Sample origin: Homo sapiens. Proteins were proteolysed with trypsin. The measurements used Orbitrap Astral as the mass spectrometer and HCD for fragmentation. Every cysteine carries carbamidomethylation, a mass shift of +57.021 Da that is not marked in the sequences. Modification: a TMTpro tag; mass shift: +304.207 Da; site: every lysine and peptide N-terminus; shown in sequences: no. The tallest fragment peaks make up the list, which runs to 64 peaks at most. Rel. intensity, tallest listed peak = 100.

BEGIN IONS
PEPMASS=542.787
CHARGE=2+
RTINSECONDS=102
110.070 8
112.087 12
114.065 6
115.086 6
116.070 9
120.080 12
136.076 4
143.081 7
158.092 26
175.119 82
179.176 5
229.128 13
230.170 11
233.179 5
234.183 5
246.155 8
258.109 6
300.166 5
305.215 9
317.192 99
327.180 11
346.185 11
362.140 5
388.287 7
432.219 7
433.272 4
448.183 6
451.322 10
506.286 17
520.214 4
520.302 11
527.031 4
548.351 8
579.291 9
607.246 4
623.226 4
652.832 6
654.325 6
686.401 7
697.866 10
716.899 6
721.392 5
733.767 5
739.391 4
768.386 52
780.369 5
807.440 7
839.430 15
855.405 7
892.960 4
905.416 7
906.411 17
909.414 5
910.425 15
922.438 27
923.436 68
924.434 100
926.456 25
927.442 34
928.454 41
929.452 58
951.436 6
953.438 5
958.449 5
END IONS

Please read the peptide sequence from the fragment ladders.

Precursor m/z 542.787, charge 2+, neutral mass 1083.559 Da.

The y series goes from the C-terminus, and its starting value is water plus a proton (19.018):
y1 175.119: +156.101 = R
y2 246.155: +71.036 = A
y3 317.192: +71.037 = A
y4 432.219: +115.027 = D
y5 579.291: +147.072 = F
Delta (MH+ - last y): 505.28 = a gap that may be N + S, after taking off the terminal +304.21 (this step gives no order)

Here is the b series, read from the N-terminus and starting from a proton (1.007):
b2 506.286: +505.279 = a gap that may be N + S, after taking off the terminal +304.21 (this step gives no order)
b4 768.386: +262.100 = a gap that may be D + F, or M + M (this step gives no order)
b5 839.430: +71.044 = A
Spacing between the final b ion and MH+ minus water: 227.13 = a gap that may be A + R, or L/I + N, or Q + V (this step gives no order)

Together the steps give (505.279 Da)FDAAR, with each open stretch written as its mass.

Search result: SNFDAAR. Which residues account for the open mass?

- (tmtpro)-SN: calculated 505.282, observed 505.279
Its calculated mass is 1083.563 Da, and the precursor gives 1083.559.

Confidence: 0.99
Fragment matches: 317.192: y3, 175.119: y1, 768.386: b4, 158.092: y1-NH3, 506.286: b2, 839.430: b5, 229.128: y2-NH3, 120.080: immonium F, 112.087: immonium R-NH3, 305.215: tag ion, 579.291: y5, 246.155: y2, 432.219: y4, 258.109: internal DAA, 448.183: internal NFDA, 300.166: y3-NH3